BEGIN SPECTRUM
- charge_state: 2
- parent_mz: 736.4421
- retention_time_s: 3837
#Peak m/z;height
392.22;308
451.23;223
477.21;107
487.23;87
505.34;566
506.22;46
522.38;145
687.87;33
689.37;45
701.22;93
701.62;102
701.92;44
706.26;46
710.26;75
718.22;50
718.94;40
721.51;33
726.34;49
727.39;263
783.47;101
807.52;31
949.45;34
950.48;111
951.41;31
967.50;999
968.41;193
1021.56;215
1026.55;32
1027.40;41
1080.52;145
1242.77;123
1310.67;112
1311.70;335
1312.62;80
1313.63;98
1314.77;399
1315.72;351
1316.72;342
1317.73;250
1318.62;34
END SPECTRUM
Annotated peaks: 967.50 [y7], 505.34 [b2], 392.22 [b1], 727.39 [precursor-18^2+], 451.23 [y1], 1021.56 [b8], 968.41 [y7 isotope], 522.38 [y2], 1080.52 [y8], 950.48 [b7], 477.21 [a2], 783.47 [y5], 487.23 [b2-18], 726.34 [y4], 506.22 [b2 isotope], 689.37 [b4], 949.45 [y7-18], 951.41 [b7 isotope]
Leading candidate: (tmtpro)-SLPSGGFAK(tmtpro) (prob. 0.99)
Formula: C55[13C]14H112N12[15N]4O18; Explained intensity: 57%

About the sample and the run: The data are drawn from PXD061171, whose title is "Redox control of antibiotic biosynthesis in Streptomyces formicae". Sample from Streptomyces formicae. The sample: material: whole-cell biomass; medium: SFM agar; time: 5 days growth. Digestion was done with trypsin. The fragmentation method was CID, and the measurements were made on Orbitrap Eclipse. Fragment masses are of low resolution, good to about 0.5 m/z.